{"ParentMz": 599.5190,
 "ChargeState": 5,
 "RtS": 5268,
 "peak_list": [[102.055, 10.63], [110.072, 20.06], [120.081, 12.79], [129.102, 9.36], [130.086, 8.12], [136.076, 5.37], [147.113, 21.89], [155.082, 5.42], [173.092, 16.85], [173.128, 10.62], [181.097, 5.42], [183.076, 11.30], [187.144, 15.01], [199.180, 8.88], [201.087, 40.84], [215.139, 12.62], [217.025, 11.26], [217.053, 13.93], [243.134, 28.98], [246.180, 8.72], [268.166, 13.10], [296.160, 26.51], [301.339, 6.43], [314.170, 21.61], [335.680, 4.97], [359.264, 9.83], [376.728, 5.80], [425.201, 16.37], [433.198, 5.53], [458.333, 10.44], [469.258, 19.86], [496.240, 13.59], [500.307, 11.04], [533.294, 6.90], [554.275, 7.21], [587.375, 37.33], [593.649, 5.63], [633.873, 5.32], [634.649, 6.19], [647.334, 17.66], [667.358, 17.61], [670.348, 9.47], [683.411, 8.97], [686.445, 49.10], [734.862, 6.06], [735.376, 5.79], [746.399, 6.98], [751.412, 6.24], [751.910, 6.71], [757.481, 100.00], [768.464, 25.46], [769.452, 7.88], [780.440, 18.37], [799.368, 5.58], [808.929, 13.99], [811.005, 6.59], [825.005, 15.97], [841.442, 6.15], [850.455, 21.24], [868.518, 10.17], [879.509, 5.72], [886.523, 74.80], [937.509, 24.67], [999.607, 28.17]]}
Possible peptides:
#1 LLSHCLLVTLASHHPADFTPAVHASLDK [0.90]
Mods: none; Calculated mass: 2992.5593 Da; Precursor error: -0.2 ppm; Residues the ladder does not order: L1-C5, T9-T19, P20-V22, A24-D27
Fragment annotation: {"110.07": "immonium H", "120.08": "immonium F", "129.10": "y_1-H2O", "130.09": "y_1-NH3", "147.11": "y_1", "199.18": "a_2", "335.68": "y_6++", "469.26": "y_9++", "533.29": "y_5", "554.28": "b_5", "667.36": "b_6", "670.35": "y_6", "751.41": "y_7-H2O", "780.44": "b_7", "879.51": "b_8", "937.51": "y_9"}
Another precursor seems to contribute: EALEAVEVLVK (2+, m/z 600.35): b_2 201.09, y_2 246.18, b_3 314.17, y_3 359.26, y_4 458.33, y_5 587.38, y_6 686.45, y_7 757.48, y_8 886.52, y_9 999.61

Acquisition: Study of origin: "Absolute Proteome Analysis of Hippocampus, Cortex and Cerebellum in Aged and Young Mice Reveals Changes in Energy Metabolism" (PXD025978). Sample source (organism): Mus musculus. Cleaved with trypsin. Run on Q Exactive HF, fragmented with HCD.